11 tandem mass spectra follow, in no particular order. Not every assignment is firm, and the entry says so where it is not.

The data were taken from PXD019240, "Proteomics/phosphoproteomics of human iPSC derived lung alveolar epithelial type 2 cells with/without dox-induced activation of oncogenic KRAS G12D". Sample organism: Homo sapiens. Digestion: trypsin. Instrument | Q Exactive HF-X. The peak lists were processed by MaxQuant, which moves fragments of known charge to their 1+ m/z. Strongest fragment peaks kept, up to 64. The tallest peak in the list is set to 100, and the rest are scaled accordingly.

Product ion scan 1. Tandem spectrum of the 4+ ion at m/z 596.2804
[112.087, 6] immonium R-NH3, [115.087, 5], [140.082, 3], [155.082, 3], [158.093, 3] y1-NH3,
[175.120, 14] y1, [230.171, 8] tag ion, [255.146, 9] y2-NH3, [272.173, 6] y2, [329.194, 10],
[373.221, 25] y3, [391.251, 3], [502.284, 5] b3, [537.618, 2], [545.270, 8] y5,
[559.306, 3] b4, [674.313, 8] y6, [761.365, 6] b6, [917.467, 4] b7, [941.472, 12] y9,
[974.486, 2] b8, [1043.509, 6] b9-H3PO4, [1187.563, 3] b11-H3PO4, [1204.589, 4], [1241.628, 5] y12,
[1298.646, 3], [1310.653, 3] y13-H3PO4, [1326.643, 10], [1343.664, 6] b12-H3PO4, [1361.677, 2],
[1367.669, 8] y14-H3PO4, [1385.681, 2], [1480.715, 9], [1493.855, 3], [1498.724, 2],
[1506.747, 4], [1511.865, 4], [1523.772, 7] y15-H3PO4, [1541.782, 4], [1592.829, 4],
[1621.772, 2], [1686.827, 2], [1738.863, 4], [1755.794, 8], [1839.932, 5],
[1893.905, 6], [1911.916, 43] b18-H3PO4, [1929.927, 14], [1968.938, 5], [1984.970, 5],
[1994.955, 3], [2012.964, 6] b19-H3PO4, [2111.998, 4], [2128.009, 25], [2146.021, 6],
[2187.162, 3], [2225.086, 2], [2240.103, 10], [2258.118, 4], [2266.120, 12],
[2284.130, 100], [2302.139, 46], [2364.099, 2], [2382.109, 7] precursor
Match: [TMT6plex]-SGQGSDRGS[Phospho]GSRPGIEGDTPR
P(correct): 95%
Other contenders: none close
Error: +0.0 ppm
Species: Homo sapiens

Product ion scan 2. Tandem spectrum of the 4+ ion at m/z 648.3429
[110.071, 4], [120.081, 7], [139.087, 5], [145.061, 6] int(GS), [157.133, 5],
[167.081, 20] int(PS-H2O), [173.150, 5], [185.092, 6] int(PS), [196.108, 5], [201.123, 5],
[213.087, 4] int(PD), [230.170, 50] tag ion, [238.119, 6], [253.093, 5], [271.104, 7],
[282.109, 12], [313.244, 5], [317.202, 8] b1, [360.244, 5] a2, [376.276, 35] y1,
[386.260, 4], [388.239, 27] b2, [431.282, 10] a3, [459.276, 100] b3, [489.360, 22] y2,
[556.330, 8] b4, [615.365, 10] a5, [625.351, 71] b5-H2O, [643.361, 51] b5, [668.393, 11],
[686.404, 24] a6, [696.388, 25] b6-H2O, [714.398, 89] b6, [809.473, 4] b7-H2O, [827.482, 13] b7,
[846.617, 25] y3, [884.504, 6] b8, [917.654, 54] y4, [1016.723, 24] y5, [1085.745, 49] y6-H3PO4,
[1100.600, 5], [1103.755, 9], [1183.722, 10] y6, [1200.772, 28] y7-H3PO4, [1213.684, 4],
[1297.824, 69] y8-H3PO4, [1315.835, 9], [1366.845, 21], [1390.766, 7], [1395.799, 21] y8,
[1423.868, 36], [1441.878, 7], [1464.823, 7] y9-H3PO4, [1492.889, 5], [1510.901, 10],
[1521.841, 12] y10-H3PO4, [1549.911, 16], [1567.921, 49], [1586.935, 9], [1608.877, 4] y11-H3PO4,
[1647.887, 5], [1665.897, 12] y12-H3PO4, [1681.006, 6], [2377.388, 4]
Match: [TMT6plex]-SAAPSALGSGS[Phospho]PDS[Phospho]VAK[TMT6plex]LK[TMT6plex]
P(correct): 90%
Other contenders: [TMT6plex]-SAAPSALGS[Phospho]GSPDS[Phospho]VAK[TMT6plex]LK[TMT6plex] [10%]
The peaks do not settle the modification site.
Error: +0.0 ppm
Species: Homo sapiens

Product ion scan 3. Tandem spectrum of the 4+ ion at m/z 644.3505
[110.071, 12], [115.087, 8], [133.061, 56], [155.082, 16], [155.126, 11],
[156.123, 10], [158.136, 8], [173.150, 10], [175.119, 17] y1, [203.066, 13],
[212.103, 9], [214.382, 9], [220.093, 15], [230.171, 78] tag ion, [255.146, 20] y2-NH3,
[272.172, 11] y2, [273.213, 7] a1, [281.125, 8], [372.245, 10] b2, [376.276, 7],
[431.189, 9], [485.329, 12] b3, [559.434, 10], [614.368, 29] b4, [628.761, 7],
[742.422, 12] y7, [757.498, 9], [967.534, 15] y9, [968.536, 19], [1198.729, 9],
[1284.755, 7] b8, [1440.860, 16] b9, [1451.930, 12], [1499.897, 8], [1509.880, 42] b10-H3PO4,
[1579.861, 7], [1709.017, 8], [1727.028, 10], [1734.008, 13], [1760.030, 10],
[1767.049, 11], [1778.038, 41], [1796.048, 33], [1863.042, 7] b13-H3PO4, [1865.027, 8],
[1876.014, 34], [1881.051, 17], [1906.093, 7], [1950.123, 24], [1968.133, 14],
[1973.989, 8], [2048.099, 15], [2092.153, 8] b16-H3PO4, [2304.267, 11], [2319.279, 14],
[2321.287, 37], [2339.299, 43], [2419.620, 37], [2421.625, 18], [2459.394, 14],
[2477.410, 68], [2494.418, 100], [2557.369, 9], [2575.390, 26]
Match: [TMT6plex]-AALEPK[TMT6plex]ESRS[Phospho]PQQSAALPR
P(correct): 98%
Other contenders: none close
Error: -0.1 ppm
Species: Homo sapiens

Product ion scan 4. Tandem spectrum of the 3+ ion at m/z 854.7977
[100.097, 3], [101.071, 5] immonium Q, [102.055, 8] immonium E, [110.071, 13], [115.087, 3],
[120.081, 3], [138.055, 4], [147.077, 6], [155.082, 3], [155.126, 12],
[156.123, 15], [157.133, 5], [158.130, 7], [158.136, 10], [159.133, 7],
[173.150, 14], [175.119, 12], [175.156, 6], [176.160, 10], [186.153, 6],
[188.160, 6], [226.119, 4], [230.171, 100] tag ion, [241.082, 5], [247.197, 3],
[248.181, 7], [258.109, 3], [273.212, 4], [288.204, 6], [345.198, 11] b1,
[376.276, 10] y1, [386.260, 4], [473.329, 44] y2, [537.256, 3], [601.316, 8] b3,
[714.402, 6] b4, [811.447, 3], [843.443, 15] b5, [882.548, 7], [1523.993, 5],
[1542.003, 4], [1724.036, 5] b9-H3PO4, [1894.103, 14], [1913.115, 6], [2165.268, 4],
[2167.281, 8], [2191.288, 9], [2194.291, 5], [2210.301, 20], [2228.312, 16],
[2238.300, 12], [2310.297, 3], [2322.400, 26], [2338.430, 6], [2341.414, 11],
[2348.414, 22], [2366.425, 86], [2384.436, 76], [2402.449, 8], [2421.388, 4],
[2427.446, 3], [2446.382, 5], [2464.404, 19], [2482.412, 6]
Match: [TMT6plex]-DQQLEPK[TMT6plex]K[TMT6plex]S[Phospho]TS[Phospho]PK[TMT6plex]
P(correct): 65%
Other contenders: [TMT6plex]-DQQLEPK[TMT6plex]K[TMT6plex]ST[Phospho]S[Phospho]PK[TMT6plex] [15%]; [TMT6plex]-DQQLEPK[TMT6plex]K[TMT6plex]S[Phospho]T[Phospho]SPK[TMT6plex] [5%]
The peaks do not settle the modification site.
Species: Homo sapiens

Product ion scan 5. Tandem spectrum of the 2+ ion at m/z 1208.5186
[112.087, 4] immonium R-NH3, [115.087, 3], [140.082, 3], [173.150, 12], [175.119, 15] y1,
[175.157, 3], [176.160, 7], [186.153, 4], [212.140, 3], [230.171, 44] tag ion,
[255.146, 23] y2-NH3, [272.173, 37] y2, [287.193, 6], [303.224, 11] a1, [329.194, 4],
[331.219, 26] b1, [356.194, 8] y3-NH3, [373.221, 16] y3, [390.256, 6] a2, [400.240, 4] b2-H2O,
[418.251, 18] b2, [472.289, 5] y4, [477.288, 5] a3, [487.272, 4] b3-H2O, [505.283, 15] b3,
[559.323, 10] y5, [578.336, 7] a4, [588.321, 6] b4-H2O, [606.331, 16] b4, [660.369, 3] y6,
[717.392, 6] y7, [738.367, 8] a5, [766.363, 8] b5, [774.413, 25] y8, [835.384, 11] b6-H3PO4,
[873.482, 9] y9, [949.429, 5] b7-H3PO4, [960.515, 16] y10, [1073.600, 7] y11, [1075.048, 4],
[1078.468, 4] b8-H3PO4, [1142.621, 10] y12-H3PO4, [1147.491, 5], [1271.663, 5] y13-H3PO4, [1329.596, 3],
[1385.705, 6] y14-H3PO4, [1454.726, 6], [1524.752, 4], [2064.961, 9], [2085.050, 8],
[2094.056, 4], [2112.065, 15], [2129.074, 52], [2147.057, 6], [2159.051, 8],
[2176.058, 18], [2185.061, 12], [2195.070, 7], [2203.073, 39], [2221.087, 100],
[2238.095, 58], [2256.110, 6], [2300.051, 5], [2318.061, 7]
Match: [TMT6plex]-TSSTC[Carbamidomethyl]S[Phospho]NES[Phospho]LSVGGTSVTPR
P(correct): 99%
Other contenders: none close
Error: -0.1 ppm
Species: Homo sapiens

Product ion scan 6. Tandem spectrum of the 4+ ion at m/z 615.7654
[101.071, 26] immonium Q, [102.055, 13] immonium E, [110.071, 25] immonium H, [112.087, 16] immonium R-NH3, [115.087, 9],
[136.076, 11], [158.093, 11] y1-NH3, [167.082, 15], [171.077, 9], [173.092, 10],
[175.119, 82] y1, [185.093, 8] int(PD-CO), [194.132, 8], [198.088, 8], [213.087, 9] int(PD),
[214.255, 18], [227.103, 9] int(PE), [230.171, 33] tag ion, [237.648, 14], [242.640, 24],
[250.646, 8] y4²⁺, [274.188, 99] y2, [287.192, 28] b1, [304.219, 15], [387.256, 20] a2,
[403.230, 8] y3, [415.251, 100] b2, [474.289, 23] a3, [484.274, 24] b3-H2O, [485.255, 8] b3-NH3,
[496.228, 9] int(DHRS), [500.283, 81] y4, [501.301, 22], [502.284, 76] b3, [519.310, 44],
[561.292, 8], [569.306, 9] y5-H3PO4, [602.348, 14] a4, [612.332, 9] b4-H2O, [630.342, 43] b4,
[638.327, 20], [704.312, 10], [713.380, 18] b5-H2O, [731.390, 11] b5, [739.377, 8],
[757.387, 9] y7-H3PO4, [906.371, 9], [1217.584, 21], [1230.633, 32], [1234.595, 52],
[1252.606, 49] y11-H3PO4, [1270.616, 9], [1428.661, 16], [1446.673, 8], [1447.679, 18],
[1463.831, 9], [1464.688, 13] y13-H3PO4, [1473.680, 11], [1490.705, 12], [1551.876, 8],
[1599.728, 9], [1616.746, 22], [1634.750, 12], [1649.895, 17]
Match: [TMT6plex]-GQSQTS[Phospho]PDHRSDTSS[Phospho]PEVR
P(correct): 85%
Other contenders: [TMT6plex]-GQSQTS[Phospho]PDHRSDTS[Phospho]SPEVR [5%]
The peaks do not settle the modification site.
Error: +0.3 ppm
Species: Homo sapiens

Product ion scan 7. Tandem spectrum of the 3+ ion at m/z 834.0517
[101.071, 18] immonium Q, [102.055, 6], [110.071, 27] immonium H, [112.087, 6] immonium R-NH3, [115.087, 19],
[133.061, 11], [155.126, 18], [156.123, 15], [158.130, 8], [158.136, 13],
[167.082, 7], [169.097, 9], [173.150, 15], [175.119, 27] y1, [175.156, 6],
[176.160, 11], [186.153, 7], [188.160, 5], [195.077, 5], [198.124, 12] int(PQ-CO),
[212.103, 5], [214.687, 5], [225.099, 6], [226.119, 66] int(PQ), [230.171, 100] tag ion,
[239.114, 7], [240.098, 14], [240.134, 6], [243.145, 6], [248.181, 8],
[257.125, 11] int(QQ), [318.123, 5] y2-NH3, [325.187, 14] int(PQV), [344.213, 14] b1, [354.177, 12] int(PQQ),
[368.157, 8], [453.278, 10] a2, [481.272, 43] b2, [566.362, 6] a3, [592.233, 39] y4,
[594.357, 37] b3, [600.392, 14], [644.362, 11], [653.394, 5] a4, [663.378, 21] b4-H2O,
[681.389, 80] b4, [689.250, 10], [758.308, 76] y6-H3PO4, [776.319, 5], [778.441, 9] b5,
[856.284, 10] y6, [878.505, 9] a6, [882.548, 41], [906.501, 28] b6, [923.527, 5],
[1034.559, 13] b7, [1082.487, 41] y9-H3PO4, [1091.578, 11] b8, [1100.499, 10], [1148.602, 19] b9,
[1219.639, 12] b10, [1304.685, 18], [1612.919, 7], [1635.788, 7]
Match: [TMT6plex]-NHLSPQQGGATPQVPS[Phospho]PC[Carbamidomethyl]C[Carbamidomethyl]R
P(correct): 98%
Other contenders: none close
Error: -0.7 ppm
Species: Homo sapiens

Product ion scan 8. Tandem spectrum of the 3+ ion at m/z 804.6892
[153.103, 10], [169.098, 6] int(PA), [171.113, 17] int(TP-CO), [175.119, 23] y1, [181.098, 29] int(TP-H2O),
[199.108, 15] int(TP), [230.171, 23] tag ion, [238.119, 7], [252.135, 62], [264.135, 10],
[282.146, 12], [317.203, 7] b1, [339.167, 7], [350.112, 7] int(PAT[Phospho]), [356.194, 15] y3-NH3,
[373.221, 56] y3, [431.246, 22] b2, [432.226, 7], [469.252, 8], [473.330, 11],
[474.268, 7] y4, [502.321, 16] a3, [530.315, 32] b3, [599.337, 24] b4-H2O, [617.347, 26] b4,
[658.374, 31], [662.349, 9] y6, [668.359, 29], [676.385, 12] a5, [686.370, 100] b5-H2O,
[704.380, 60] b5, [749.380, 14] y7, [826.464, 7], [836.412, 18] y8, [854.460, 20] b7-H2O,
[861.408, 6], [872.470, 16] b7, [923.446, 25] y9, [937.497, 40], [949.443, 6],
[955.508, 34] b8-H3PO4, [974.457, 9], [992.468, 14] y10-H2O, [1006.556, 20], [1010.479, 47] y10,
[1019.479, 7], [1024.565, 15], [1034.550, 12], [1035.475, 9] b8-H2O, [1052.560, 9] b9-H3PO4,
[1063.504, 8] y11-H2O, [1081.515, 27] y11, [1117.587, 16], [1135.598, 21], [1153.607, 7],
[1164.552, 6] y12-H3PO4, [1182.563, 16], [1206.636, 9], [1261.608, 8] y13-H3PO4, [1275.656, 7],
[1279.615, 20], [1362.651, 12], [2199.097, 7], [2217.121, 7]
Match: [TMT6plex]-SNVSSPAT[Phospho]PT[Phospho]ASSSSSTTPTR
P(correct): 85%
Other contenders: [TMT6plex]-SNVSSPAT[Phospho]PTAS[Phospho]SSSSTTPTR [10%]
The peaks do not settle the modification site.
Error: +0.0 ppm
Species: Homo sapiens

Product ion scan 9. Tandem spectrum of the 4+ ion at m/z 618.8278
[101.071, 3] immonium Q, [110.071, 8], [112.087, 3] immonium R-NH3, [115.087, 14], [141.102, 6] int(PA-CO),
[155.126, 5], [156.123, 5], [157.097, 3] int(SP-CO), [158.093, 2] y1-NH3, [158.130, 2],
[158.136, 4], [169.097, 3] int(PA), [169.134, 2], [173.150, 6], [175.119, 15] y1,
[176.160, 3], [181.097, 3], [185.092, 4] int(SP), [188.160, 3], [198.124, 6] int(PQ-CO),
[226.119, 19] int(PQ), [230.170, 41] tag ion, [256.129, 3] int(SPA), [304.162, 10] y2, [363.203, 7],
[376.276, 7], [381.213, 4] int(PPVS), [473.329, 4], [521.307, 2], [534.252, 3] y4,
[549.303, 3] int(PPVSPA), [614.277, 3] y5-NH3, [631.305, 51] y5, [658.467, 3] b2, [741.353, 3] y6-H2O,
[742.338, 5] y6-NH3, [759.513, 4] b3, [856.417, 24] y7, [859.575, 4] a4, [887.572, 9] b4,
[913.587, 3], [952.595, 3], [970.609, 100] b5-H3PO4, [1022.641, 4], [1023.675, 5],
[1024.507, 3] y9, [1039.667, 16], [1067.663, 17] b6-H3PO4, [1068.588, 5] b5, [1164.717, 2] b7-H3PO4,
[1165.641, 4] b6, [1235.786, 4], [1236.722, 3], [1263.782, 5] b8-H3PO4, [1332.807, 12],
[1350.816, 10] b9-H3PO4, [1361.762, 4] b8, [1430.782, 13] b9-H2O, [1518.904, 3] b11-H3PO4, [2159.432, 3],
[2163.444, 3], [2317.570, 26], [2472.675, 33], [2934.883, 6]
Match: [TMT6plex]-AK[TMT6plex]TQT[Phospho]PPVSPAPQPTEER
P(correct): 99%
Other contenders: none close
Error: -0.2 ppm
Species: Homo sapiens

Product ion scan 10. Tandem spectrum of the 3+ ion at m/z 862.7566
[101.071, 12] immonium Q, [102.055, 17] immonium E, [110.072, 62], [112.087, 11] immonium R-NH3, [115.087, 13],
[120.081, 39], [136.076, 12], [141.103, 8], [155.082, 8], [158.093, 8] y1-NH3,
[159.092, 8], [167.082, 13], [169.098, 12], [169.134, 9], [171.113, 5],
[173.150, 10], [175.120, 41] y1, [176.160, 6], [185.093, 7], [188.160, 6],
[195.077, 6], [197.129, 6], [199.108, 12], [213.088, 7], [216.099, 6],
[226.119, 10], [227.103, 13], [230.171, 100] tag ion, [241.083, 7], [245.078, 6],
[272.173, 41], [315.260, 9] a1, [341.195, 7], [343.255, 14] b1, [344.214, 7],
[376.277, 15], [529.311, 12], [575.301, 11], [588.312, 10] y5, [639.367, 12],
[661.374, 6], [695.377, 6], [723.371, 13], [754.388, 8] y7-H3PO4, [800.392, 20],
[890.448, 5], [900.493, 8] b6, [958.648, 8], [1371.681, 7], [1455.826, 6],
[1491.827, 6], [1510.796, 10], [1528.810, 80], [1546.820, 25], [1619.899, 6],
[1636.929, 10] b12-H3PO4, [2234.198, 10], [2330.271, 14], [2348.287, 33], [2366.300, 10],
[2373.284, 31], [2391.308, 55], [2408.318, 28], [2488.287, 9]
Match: [TMT6plex]-LLEGEEERLRLS[Phospho]PS[Phospho]PTSQR
P(correct): 85%
Other contenders: none close
Error: +1.0 ppm
Species: Homo sapiens

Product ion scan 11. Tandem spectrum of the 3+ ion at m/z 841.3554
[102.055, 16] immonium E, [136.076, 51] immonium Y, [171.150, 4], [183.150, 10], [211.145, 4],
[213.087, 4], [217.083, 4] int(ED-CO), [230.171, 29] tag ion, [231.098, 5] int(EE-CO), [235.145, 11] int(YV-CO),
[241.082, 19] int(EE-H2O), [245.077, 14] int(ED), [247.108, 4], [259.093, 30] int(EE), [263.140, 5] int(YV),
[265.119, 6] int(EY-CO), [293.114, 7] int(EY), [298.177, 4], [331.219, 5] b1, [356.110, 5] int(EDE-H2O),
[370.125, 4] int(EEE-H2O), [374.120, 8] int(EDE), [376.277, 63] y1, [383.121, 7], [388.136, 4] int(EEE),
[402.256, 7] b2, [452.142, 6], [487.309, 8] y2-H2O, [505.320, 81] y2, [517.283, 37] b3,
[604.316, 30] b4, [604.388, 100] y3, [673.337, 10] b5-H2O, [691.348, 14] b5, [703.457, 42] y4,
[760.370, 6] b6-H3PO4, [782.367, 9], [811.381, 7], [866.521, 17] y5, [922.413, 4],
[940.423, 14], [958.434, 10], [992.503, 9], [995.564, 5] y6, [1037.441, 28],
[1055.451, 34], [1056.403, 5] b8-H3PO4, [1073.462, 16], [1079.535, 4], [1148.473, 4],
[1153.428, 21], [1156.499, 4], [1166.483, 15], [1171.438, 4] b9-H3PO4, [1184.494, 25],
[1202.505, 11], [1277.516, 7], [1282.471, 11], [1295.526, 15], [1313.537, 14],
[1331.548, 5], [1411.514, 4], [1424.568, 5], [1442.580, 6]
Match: [TMT6plex]-TADSSS[Phospho]S[Phospho]EDEEEYVVEK[TMT6plex]
P(correct): 95%
Other contenders: none close
Error: +0.2 ppm
Species: Homo sapiens